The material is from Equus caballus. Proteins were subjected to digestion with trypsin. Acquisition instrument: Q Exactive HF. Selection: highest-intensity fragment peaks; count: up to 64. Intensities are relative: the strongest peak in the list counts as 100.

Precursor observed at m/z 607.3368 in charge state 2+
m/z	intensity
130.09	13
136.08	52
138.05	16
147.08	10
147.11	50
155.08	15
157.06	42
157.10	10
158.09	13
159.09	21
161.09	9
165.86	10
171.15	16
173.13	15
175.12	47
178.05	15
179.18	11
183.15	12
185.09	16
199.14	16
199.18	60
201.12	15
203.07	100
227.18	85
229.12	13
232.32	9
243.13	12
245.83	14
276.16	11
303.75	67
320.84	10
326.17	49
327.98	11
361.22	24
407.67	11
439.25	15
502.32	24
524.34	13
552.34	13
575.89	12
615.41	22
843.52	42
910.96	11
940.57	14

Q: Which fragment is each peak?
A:
y1-NH3+	130.09
y1+	147.11
b2+	203.07
y2+	276.16
int PDI	326.17
int PDIL	439.25
y4+	502.32
int PDILL	552.34
y5+	615.41
y7+	843.52
y8+	940.57

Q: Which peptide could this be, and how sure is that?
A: SDAPDILLLEK 0.99